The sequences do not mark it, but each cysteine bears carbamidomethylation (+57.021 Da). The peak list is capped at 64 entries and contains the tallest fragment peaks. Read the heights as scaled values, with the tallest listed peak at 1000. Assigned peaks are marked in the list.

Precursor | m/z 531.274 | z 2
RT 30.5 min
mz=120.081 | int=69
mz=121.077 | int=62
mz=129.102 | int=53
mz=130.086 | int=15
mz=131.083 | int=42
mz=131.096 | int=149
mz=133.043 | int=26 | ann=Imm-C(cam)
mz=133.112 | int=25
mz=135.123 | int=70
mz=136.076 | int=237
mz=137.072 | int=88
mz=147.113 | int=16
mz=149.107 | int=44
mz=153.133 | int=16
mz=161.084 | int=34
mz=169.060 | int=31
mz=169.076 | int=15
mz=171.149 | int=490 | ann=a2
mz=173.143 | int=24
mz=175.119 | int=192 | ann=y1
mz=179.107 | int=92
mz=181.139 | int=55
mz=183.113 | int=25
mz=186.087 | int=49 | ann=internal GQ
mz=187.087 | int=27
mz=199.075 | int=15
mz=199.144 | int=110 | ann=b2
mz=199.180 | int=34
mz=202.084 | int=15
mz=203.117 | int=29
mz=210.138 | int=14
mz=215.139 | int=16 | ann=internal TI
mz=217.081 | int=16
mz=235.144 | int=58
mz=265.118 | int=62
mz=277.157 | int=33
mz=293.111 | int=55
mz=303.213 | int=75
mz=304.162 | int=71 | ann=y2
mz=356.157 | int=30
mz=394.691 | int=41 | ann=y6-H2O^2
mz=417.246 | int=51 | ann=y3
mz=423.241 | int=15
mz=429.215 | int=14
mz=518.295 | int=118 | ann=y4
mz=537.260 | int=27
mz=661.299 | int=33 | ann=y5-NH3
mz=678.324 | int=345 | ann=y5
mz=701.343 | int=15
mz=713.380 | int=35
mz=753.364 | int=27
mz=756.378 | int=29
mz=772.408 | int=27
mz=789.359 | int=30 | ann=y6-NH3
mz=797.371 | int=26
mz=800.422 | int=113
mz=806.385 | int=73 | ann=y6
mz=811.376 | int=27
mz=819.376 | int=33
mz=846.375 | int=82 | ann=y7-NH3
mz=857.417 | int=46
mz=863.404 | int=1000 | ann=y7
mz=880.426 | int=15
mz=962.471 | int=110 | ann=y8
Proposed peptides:
1. VVGQCTIER [confident, 99%]
Modified residues: only the fixed ones
Molecular formula: C43H76N14O15S
Calculated mass: 1060.5335 Da
From protein: Myoferlin (MYOF, Q9NZM1)
Location: 1388-1396
Protein's organism: Homo sapiens
Measured neutral mass: 1060.533 Da
Order taken from the database: none

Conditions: Biological source: Homo sapiens. Quiescent primary human fibroblasts were switched to isotopically labeled amino acid medium to check that the precursor amino acid pool is fully labeled before the first time point of a protein turnover study. Wild-type cells were collected at several times after the switch to follow the isotopic labeling of peptides. Spectra were acquired by HCD fragmentation.